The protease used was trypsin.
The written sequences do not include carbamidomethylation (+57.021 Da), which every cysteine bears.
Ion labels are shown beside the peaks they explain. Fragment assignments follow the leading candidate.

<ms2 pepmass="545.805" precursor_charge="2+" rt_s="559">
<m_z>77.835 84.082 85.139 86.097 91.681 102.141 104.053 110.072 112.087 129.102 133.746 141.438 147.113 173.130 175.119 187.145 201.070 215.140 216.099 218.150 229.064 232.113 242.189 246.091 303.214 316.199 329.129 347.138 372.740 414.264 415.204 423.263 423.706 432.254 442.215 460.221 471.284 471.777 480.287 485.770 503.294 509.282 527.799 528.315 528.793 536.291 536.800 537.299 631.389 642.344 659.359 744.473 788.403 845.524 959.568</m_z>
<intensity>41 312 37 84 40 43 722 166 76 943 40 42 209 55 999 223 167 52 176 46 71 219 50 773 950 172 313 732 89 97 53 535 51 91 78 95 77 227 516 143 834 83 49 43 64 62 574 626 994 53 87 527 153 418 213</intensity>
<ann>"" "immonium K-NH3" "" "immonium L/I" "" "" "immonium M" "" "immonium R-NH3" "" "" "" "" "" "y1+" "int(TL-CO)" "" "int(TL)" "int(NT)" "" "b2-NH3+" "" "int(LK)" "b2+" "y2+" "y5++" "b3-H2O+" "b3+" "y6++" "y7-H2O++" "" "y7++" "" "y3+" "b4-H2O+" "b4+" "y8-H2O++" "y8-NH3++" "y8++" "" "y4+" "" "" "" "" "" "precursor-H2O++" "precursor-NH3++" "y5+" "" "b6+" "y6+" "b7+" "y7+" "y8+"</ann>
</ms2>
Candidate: MNTLKAEKR
Probability: 0.99
Modifications: none; Formula: C45H83N15O14S; Explained intensity: 82%; Cleavages seen: 8 of 8; Measured neutral mass: 1089.595 Da